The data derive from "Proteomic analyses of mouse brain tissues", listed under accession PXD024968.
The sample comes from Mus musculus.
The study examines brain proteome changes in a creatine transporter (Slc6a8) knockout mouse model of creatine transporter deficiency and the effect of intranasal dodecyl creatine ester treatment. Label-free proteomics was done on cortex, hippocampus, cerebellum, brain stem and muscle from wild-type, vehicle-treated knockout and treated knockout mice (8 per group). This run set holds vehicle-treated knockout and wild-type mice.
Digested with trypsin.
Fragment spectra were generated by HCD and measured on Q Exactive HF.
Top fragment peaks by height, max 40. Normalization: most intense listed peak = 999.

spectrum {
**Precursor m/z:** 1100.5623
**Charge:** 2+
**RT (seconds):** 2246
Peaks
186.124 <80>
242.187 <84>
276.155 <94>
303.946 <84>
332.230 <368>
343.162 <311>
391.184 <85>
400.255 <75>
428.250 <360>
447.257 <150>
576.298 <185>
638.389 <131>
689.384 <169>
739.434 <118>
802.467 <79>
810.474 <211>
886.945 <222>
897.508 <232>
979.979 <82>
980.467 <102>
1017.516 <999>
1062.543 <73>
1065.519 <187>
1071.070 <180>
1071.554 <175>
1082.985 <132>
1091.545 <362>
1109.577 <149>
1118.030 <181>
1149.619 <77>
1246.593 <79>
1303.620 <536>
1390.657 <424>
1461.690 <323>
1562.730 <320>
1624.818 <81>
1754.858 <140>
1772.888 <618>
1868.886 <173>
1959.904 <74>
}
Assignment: LKGEPLTASPDC(+57.02)EIIEDGKK
Certainty: 0.99
Modifications: carbamidomethylation on C12
Calculated mass: 2199.1093 Da
Precursor mass error: +0.3 ppm
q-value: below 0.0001
Protein match: Titin (Ttn, A2ASS6)
Location: 13574-13593
Species: Mus musculus
Order not fixed by the main ion series: L1-K2, G3-E4, P5-L6, P10-D11, C12-E13, G18-K20
What each peak is:
m/z 186.124: KG internal
m/z 242.187: b2
m/z 332.230: y3
m/z 400.255: a4
m/z 428.250: b4
m/z 447.257: y4
m/z 576.298: y5
m/z 638.389: b6
m/z 689.384: y6
m/z 739.434: b7
m/z 802.467: y7
m/z 810.474: b8
m/z 886.945: y16++
m/z 897.508: b9
m/z 979.979: y18++
m/z 1091.545: y9
m/z 1109.577: b11
m/z 1303.620: y11
m/z 1390.657: y12
m/z 1461.690: y13
m/z 1562.730: y14
m/z 1624.818: b15
m/z 1754.858: y16-H2O
m/z 1772.888: y16
m/z 1868.886: b17